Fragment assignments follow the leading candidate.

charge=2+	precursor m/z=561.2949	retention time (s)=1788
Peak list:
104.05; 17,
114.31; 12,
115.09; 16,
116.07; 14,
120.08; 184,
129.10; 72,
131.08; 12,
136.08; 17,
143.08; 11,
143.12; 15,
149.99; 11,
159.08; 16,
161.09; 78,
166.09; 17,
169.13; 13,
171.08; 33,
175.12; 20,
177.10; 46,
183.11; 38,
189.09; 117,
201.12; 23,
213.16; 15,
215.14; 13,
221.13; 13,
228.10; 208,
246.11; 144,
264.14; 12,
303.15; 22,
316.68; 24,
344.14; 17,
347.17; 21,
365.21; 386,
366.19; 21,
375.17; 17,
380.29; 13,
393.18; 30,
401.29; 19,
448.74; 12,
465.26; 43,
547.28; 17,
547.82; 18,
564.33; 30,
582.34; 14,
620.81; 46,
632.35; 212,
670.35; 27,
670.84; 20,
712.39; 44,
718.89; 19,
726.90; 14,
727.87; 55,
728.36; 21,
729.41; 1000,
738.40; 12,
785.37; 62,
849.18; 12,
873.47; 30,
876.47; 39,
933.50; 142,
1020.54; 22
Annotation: 166.09 -> y1, 632.35 -> y5, 316.68 -> y5²⁺, 729.41 -> y6, 365.21 -> y6²⁺, 876.47 -> y7, 933.50 -> y8, 1020.54 -> y9, 189.09 -> b2, 246.11 -> b3, 393.18 -> b4, 712.39 -> y6-NH3, 171.08 -> b2-H2O, 228.10 -> b3-H2O, 375.17 -> b4-H2O, 161.09 -> a2, 465.26 -> internal PPNR, 564.33 -> internal PPNRV, 120.08 -> Imm-F
Possible identities:
* TSGFPPNRVF	0.99
Mods: none | Explained intensity: 76% | Bond coverage: 6 of 9 | Protein match: Malate dehydrogenase (mdh, A0A1M6BJ77) | Location: 133-142 | Measured neutral mass: 1120.575 Da | Peptide ends: one end was not made by the enzyme

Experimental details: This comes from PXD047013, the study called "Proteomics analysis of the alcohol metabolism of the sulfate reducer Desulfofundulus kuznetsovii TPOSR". The material is from Desulfofundulus sp. TPOSR. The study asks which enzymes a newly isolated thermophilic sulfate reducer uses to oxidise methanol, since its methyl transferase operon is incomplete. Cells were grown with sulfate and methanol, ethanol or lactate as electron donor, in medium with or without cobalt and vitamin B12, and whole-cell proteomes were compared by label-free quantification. The sample: strain: TPOSR (DSM 110707); genome: GCF_011393055.1; material: cells; time: mid-exponential phase. The sample was digested using trypsin. Mass spectrometer Orbitrap Exploris 480, fragmentation HCD.